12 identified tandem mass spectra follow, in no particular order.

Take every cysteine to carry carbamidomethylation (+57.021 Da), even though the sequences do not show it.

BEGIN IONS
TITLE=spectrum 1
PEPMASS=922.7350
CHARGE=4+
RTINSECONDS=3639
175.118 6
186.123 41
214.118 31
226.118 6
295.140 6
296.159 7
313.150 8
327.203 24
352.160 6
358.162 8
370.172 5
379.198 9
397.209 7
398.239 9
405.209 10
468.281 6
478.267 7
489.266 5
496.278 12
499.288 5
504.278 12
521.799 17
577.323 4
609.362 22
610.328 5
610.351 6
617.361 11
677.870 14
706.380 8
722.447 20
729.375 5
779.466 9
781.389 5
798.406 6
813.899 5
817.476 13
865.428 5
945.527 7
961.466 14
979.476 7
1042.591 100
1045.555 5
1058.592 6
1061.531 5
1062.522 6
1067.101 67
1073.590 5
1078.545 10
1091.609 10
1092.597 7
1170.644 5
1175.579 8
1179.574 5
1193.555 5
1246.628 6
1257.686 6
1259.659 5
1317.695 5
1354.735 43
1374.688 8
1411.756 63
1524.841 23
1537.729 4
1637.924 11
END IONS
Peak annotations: y1 +R = 175.118 | y3 +TE = 405.209 | y4 +V = 504.278 | y5 +I = 617.361 | y7 +SL = 817.476 | y8 +Q = 945.527 | y9 +P = 1042.591 | y9^2 = 521.799 | y10 +Q = 1170.644 | y11 +S = 1257.686 | y12 +P = 1354.735 | y12^2 = 677.870 | y13 +G = 1411.756 | y13^2 = 706.380 | y14 +L = 1524.841 | y15 +I = 1637.924 | y20^2 = 1067.101 | b2 +NV = 214.118 | b3 +I = 327.203 | b4 +A = 398.239 | b5 +T = 499.288 | b7 +ET = 729.375 | b9 +SY = 979.476 | b10 +V = 1078.545 | y20-NH3^2 = 1058.592 | b8-H2O = 798.406 | b9-H2O = 961.466 | b15-H2O = 1537.729 | a2 = 186.123 | internal QP = 226.118 | internal PSQ-H2O = 295.140 | internal PPT = 296.159 | internal PSQ = 313.150 | internal GPSQ = 370.172 | internal PPTT = 397.209 | internal PPTTV = 496.278 | internal PPTTVI = 609.362
First choice: NVIATETSYVTGSTMPPTTVILGPSQPQSLIVTER (high, 99%)

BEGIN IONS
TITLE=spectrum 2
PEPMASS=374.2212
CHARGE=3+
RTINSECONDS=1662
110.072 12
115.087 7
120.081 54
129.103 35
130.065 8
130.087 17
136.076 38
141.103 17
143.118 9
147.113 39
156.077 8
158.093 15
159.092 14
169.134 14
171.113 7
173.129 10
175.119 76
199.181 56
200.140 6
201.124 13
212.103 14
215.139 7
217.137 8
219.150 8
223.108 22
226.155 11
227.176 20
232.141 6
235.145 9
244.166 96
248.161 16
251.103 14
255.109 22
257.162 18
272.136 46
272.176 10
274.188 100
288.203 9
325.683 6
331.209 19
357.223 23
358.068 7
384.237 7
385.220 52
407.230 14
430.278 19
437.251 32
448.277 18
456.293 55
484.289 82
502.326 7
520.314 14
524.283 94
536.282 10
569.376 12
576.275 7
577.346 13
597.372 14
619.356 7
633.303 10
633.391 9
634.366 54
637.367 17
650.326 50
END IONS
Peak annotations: y1 +R = 175.119 | y2 +V = 274.188 | y3 +Y = 437.251 | y4 +S = 524.283 | y5 +L = 637.367 | b2 +DR = 272.136 | b3 +L = 385.220 | b4 +V = 484.289 | b5 +L = 597.372 | y1-NH3 = 158.093 | y2-NH3 = 257.162 | y5-H2O = 619.356 | b2-NH3 = 255.109 | a3 = 357.223 | a4 = 456.293 | a5 = 569.376 | internal LS-CO = 173.129 | internal LS = 201.124 | internal SY-CO = 223.108 | internal SY = 251.103 | immonium Y = 136.076
First choice: DRLVLSYVR (high, 99%)

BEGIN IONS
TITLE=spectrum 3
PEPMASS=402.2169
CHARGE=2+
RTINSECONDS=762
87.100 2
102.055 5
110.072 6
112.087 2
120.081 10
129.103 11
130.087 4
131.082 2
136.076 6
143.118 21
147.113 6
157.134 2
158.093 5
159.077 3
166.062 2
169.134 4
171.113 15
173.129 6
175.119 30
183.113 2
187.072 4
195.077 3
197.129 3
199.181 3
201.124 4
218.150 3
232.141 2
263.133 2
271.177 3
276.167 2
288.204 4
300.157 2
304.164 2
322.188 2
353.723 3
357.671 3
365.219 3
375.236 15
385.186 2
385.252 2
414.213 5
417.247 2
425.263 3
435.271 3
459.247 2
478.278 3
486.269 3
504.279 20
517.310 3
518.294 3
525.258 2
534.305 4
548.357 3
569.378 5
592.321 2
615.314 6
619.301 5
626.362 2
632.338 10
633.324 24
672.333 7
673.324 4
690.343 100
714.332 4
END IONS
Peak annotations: y1 +R = 175.119 | y2 +I = 288.204 | y3 +S = 375.236 | y4 +E = 504.279 | y5 +E = 633.324 | y6 +G = 690.343 | b2 +LG = 171.113 | b3 +E = 300.157 | y1-NH3 = 158.093 | y2-NH3 = 271.177 | y4-H2O = 486.269 | y5-H2O = 615.314 | y6-H2O = 672.333 | a2 = 143.118 | internal GE-CO = 159.077 | internal SI-CO = 173.129 | internal SI-H2O = 183.113 | internal GE = 187.072 | internal SI = 201.124 | immonium E = 102.055 | immonium R-NH3 = 112.087
First choice: LGEESIR (fairly high, 85%); alternatively GIEESLR (very low, 15%)

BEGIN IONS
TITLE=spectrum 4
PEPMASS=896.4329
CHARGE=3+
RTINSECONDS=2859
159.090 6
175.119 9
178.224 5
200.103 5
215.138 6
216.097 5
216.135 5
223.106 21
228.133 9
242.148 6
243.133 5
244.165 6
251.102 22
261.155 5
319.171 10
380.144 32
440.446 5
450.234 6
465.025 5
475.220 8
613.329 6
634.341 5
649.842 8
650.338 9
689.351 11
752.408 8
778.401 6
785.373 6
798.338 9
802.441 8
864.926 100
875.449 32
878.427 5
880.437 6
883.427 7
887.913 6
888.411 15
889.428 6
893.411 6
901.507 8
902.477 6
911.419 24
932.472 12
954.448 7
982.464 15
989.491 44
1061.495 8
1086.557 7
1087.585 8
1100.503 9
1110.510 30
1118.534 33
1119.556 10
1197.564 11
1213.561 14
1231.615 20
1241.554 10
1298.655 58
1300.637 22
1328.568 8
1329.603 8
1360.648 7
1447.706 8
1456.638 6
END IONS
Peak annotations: y1 +R = 175.119 | y3 +SG = 319.171 | y6 +TTI = 634.341 | y8 +GS = 778.401 | y9 +P = 875.449 | y10 +G = 932.472 | y11 +G = 989.491 | y12 +E = 1118.534 | y13 +L = 1231.615 | b6 = 798.338 | b7 +I = 911.419 | b8 +A = 982.464 | b9 +Q = 1110.510 | b10 +M = 1241.554 | b11 +S = 1328.568 | b12 +Q = 1456.638 | b13^2 +L = 785.373 | b7-H2O = 893.411 | a7 = 883.427 | a10 = 1213.561
First choice: DAYREYIAQMSQLEGGPGSTTISGR (high, 99%)

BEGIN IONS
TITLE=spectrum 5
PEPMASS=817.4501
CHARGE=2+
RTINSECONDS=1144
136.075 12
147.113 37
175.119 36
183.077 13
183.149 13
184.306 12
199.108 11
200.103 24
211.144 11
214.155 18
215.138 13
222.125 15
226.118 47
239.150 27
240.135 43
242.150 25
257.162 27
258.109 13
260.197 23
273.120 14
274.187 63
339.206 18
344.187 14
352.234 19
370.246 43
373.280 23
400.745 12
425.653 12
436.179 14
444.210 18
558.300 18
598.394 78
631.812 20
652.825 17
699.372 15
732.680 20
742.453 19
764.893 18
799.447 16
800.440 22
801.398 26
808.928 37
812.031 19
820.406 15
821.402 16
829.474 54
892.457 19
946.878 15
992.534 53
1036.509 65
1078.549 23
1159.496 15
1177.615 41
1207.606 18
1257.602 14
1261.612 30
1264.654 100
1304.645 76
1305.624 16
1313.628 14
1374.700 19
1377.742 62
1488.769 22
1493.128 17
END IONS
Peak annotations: y1 +K = 147.113 | y2 +L = 260.197 | y3 +L = 373.280 | y5 +PQ = 598.394 | y7 +GS = 742.453 | y8 +S = 829.474 | y9 +Y = 992.534 | y11 +GQ = 1177.615 | y12 +S = 1264.654 | y13 +I = 1377.742 | b2 +KQ = 257.162 | b3 +I = 370.246 | b8 = 892.457 | b10 +GS = 1036.509 | b12 +PQ = 1261.612 | b13 +L = 1374.700 | y14-NH3 = 1488.769 | b2-H2O = 239.150 | b2-NH3 = 240.135 | b3-H2O = 352.234 | parent-NH3^2 = 808.928 | internal QI-CO = 214.155 | internal PQ = 226.118 | internal QI = 242.150 | internal SGQ = 273.120 | internal PQL = 339.206 | immonium Y = 136.075
First choice: KQISGQYSGSPQLLK (high, 99%)

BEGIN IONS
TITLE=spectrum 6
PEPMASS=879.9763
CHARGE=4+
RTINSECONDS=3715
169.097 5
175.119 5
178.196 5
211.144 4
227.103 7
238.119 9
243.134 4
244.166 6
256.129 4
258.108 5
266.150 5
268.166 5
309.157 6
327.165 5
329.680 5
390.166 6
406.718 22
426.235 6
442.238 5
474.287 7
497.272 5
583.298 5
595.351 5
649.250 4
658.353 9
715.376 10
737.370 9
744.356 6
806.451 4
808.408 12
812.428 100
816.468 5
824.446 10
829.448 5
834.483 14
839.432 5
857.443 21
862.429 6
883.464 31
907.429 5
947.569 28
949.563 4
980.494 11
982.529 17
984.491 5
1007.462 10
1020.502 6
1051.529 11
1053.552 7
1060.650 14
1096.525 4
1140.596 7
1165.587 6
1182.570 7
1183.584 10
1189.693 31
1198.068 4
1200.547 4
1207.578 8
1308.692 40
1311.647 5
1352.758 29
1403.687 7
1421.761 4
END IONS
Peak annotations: y1 +R = 175.119 | y6 = 658.353 | y6^2 = 329.680 | y7 +G = 715.376 | y8 +P = 812.428 | y8^2 = 406.718 | y9 +A = 883.464 | y9^2 = 442.238 | y10 +V = 982.529 | y12 +SA = 1140.596 | y14 +PA = 1308.692 | y15 +L = 1421.761 | y17^2 +PL = 816.468 | b8 = 834.483 | b9 +L = 947.569 | b9^2 = 474.287 | b10 +L = 1060.650 | b11 +E = 1189.693 | b11^2 = 595.351 | b12 +Y = 1352.758 | internal PA = 169.097 | internal PL = 211.144 | internal PE = 227.103 | internal PAS-H2O = 238.119 | internal LE = 243.134 | internal PAS = 256.129 | internal GPL = 268.166 | internal PASA = 327.165 | internal EYP = 390.166 | internal PASAV = 426.235 | internal PASAVA = 497.272
First choice: LLHINATALLEYPEYSGPLLPASAVAPGPSALDR (fairly high, 90%)

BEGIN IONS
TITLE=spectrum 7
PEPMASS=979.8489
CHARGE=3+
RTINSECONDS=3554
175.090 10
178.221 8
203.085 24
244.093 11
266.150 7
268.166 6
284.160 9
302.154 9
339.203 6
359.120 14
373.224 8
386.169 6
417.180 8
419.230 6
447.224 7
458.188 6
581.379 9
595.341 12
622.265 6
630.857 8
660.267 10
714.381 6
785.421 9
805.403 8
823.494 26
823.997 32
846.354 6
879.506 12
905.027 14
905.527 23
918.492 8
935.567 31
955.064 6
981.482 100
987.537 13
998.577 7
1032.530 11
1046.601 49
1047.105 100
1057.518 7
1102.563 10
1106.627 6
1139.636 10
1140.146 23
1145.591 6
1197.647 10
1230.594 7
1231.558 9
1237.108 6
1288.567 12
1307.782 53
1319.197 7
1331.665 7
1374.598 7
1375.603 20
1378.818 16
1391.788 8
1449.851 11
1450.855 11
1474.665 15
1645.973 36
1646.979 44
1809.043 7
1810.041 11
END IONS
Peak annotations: y5 = 581.379 | y9 = 935.567 | y12 +PFK = 1307.782 | y13 +A = 1378.818 | y14 +A = 1449.851 | y16 +PV = 1645.973 | y16^2 = 823.494 | y17 +Y = 1809.043 | y17^2 = 905.027 | y20^2 +PSV = 1046.601 | y21^2 +W = 1139.636 | b2 +MA = 203.085 | b3 +V = 302.154 | b4 +D = 417.180 | b6 +QD = 660.267 | b7 +W = 846.354 | a2 = 175.090 | internal PSV-H2O = 266.150 | internal PVA = 268.166 | internal PSV = 284.160 | internal PVAA = 339.203 | internal DQD = 359.120 | internal PFK = 373.224 | internal PSVY = 447.224 | internal VDQD = 458.188 | y16^2 isotope = 823.997 | y17^2 isotope = 905.527 | y20^2 isotope = 1047.105 | y21^2 isotope = 1140.146 | y14 isotope = 1450.855 | y16 isotope = 1646.979 | y17 isotope = 1810.041
First choice: MAVDQDWPSVYPVAAPFKPSAVPLPVR (fairly high, 90%)

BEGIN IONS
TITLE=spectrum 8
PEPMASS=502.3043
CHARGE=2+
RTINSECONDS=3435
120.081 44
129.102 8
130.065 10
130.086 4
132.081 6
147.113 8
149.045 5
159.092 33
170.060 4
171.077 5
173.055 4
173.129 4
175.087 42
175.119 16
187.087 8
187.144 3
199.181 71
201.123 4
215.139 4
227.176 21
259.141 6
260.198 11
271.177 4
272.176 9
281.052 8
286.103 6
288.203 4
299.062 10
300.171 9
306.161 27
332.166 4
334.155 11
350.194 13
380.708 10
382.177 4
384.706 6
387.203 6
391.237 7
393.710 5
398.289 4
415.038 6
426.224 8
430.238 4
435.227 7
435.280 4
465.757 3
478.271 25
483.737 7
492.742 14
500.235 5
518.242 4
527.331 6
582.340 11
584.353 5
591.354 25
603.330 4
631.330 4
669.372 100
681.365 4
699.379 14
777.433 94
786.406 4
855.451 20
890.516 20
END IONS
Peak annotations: y1 +K = 147.113 | y2 +L = 260.198 | y3 +M = 391.237 | y4 +S = 478.271 | y5 +L = 591.354 | y6 +W = 777.433 | y7 +L = 890.516 | b2 +LL = 227.176 | y1-H2O = 129.102 | y1-NH3 = 130.086 | y6-NH3^2 = 380.708 | a2 = 199.181 | internal LSM = 332.166 | internal WLS = 387.203 | internal WLSM = 518.242 | immonium W = 159.092
First choice: LLWLSMLK (high, 99%)

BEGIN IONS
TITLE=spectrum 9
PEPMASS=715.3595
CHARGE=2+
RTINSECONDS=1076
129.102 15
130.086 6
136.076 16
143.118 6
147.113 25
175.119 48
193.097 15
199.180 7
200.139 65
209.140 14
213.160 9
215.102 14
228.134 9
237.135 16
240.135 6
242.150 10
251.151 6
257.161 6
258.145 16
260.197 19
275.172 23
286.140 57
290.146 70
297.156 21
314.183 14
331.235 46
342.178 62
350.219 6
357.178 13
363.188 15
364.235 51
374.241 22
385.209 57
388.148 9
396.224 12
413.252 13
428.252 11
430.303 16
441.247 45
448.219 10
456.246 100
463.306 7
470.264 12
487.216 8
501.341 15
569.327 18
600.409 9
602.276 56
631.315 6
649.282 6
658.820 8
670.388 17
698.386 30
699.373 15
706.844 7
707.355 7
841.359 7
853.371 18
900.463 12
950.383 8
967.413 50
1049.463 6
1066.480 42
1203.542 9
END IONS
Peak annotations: y1 +K = 147.113 | y3 +SE = 363.188 | y6 +NGD = 649.282 | y8 +GF = 853.371 | y9 +N = 967.413 | y10 +V = 1066.480 | y11 +H = 1203.542 | y11^2 = 602.276 | y12^2 +L = 658.820 | b3 +ILH = 364.235 | b4 +V = 463.306 | y1-H2O = 129.102 | y1-NH3 = 130.086 | y2-H2O = 258.145 | y9-NH3 = 950.383 | y10-NH3 = 1049.463 | a2 = 199.180 | parent-NH3^2 = 706.844 | internal LHV = 350.219
First choice: ILHVNGFNGDSEK (high, 99%)

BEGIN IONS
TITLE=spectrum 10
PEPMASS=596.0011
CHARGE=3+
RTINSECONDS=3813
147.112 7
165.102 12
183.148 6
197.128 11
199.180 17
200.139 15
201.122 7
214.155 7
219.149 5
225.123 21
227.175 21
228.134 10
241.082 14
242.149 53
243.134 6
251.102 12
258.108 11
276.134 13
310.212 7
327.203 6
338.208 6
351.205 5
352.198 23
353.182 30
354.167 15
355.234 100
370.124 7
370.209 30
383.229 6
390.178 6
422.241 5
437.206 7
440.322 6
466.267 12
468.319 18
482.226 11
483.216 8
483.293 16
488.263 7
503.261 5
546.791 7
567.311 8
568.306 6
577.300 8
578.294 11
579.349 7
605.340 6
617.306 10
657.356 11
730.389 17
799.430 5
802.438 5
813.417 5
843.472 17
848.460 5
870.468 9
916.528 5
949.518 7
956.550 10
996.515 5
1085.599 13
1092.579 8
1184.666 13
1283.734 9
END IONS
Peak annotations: y1 +K = 147.112 | y3 +FG = 351.205 | y4 +H = 488.263 | y5 +E = 617.306 | y6 +I = 730.389 | y7 +L = 843.472 | y7^2 = 422.241 | y8 +I = 956.550 | y9 +E = 1085.599 | y10 +V = 1184.666 | y11 +V = 1283.734 | b2 +FQ = 276.134 | b3 +N = 390.178 | b4 +I = 503.261 | b7-NH3 = 813.417
First choice: FQNIVVEILIEHFGK (high, 99%)

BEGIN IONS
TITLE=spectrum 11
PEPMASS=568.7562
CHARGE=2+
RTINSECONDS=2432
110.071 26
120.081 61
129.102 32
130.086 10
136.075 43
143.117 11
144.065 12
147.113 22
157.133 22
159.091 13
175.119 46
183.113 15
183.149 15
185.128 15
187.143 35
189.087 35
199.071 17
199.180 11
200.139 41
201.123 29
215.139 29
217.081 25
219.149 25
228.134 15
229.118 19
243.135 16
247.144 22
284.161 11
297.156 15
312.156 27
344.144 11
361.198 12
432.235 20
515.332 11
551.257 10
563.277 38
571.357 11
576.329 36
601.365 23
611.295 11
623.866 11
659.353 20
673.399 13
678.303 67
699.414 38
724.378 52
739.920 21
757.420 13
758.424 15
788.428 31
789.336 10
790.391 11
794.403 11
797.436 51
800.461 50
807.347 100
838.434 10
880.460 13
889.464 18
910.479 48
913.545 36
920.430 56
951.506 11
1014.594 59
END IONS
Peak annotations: y1 +R = 175.119 | y2 +W = 361.198 | y3 +A = 432.235 | y4 +M = 563.277 | y5 +D = 678.303 | y6 +E = 807.347 | y7 +L = 920.430 | b2 +DT = 217.081 | y6-H2O = 789.336 | b2-H2O = 199.071 | b3-H2O = 312.156 | a2 = 189.087 | immonium W = 159.091
First choice: DTLEDMAWR (high, 99%)

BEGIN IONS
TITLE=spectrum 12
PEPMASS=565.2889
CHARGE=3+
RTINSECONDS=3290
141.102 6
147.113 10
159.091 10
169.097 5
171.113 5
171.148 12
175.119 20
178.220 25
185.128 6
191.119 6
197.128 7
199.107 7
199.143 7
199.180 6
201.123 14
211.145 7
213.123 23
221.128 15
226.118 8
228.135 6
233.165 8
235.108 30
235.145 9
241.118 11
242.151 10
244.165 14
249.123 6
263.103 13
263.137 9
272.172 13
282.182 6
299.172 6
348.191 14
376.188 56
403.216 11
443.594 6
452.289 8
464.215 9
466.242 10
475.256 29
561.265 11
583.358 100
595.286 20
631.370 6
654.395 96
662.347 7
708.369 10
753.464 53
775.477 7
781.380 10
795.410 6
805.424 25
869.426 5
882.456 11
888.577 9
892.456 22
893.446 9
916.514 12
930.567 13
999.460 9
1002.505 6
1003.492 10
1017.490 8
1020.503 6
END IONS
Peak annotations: y1 +R = 175.119 | y3 +YQ = 466.242 | y4 +E = 595.286 | y5 +I = 708.369 | y6 +P = 805.424 | y6^2 = 403.216 | y7 +S = 892.456 | y8 +Q = 1020.503 | b2 +DF = 263.103 | b3 +L = 376.188 | b5 +NA = 561.265 | y8-H2O = 1002.505 | y8-NH3 = 1003.492 | a2 = 235.108 | a3 = 348.191 | internal LNA = 299.172
First choice: DFLNALQSPIEYQR (high, 99%)

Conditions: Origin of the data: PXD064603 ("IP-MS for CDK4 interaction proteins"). Species: Homo sapiens. Recorded for this sample: strain: HEK-293T; material: cells; genotype: Flag empty vector; treatment: anti-Flag immunoprecipitation; time: 48 h after transfection; extract: Flag M2-agarose pull-down, SDS-PAGE. Digestion: trypsin. The fragmentation method was HCD, and the measurements were made on Orbitrap Fusion Lumos.